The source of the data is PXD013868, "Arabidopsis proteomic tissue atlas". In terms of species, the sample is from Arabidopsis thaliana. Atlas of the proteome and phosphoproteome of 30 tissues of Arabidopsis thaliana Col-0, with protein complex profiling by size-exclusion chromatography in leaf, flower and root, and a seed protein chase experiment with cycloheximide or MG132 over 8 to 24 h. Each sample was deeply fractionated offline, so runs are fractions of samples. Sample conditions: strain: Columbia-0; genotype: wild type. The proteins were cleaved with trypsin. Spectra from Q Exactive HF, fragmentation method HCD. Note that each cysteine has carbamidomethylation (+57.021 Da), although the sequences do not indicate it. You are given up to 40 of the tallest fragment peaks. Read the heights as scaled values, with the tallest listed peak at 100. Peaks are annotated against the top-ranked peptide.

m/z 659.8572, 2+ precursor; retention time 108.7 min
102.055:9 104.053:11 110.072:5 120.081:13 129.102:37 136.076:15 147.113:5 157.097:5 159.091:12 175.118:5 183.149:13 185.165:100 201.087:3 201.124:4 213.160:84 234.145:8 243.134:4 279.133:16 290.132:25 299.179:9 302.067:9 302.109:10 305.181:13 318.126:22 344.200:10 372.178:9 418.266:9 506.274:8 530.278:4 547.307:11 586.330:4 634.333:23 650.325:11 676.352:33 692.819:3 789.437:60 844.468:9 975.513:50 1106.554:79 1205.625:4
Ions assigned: 147.113: y1; 234.145: y2; 305.181: y3; 418.266: y4; 547.307: y5; 676.352: y6; 789.437: y7; 975.513: y8; 1106.554: y9; 1205.625: y10; 213.160: b2; 344.200: b3; 530.278: b4; 129.102: y1-H2O; 185.165: a2; 243.134: internal LE; 290.132: internal MW-CO; 318.126: internal MW; 372.178: internal LEE; 102.055: imm E; 104.053: imm M; 159.091: imm W
Candidate peptides:
1) IVMWLEELASK: 0.99
PTMs: none; Calculated mass: 1317.7003 Da; Mass error: -0.3 ppm; Matched intensity: 78%; Cleavages seen: 10 of 10; Stretches of unproven order: none